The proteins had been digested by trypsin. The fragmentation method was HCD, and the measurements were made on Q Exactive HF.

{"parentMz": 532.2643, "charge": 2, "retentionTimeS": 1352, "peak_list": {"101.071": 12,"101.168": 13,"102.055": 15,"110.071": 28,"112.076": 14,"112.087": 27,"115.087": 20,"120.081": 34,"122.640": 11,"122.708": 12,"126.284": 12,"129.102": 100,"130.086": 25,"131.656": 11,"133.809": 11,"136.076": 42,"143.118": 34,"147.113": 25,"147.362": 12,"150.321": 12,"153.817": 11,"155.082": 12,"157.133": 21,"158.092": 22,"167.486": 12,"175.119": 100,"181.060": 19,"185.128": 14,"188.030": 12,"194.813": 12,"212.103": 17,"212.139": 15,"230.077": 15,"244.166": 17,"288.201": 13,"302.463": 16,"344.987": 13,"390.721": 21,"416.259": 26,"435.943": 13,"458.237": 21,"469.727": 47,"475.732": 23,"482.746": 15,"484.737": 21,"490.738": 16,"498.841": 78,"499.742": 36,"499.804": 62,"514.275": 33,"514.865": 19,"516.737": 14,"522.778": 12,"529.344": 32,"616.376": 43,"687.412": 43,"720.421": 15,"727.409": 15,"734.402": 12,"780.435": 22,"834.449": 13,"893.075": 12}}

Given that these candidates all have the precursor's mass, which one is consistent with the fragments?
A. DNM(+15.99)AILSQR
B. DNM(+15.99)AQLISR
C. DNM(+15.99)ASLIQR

The answer is C, DNM(+15.99)ASLIQR. The number of matched b and y ions is 5 for A, 5 for B and 7 for C.

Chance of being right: 0.99
Ions assigned: 101.07 imm. Q, 112.09 imm. R-NH3, 158.09 y1-NH3, 175.12 y1, 230.08 b2, 416.26 y3, 529.34 y4, 616.38 y5, 687.41 y6, 834.45 y7